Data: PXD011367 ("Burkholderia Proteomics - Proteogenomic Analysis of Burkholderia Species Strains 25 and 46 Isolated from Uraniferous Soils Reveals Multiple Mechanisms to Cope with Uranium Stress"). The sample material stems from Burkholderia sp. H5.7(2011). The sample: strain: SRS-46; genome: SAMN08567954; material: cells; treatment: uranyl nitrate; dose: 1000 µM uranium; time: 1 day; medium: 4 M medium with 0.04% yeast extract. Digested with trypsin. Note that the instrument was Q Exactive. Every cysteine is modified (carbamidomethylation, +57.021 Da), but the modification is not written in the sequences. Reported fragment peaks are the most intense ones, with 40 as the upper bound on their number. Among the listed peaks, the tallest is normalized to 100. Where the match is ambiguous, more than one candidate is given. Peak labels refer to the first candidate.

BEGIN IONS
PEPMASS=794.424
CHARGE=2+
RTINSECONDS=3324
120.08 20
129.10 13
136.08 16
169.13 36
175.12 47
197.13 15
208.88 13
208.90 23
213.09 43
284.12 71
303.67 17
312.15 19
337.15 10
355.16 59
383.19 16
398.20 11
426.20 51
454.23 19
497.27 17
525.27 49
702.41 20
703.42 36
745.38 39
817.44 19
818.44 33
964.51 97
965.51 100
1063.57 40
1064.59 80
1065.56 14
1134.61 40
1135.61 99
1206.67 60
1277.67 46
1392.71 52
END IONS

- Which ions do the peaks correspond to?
  175.12 -> y(1), 702.41 -> y(6), 817.44 -> y(7), 964.51 -> y(8), 1134.61 -> y(10), 197.13 -> b(2), 312.15 -> b(3), 383.19 -> b(4), 454.23 -> b(5), 525.27 -> b(6), 169.13 -> a(2), 497.27 -> a(6), 284.12 -> internal PDA, 355.16 -> internal PDAA, 426.20 -> internal PDAAA, 120.08 -> imm. F, 965.51 -> y(8) iso1

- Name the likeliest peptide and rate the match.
  - VPDAAAVFDALLTER | 99%